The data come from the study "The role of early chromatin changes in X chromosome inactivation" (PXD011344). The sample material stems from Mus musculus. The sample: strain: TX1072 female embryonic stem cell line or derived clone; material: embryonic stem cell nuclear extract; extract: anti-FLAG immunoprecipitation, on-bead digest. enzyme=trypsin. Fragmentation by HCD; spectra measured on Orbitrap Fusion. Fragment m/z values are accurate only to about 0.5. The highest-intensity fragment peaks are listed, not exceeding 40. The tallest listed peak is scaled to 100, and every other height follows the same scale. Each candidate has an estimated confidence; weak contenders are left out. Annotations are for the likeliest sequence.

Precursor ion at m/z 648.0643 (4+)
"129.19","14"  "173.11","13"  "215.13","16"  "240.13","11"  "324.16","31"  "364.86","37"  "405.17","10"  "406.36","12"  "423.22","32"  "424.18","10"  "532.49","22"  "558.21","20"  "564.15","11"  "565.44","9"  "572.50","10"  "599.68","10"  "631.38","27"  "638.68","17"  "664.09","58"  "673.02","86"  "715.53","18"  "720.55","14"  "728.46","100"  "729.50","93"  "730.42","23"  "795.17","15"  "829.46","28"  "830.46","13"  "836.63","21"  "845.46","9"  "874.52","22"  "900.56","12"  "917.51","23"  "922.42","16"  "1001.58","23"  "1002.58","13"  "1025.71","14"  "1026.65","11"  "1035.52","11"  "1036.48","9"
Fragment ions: y6 631.38; y7 728.46; y7^2 364.86; y8 829.46; y9 900.56; y10 1001.58; y21^2 1035.52; b3 324.16; b4 423.22; b12^2 565.44; b14^2 673.02; b16^2 795.17; b17^2 845.46; b17^3 564.15; y1-H2O 129.19; b4-H2O 405.17; b14-H2O^2 664.09; b15-H2O^2 720.55; b17-H2O^2 836.63; b19-H2O^2 922.42; y4 or b13^3 406.36; b4 iso1 424.18; y8 iso1 830.46; y10 iso1 1002.58
Best hit: EGHVPGAAHSEGSQIMTATPPQTSAK
Assignment confidence: probable
Molecular formula: C108H173N33O39S
Monoisotopic mass: 2588.2289 Da
Share of listed intensity explained: 65%
Cleavages seen: 10 of 25
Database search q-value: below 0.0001
Protein's organism: Mus musculus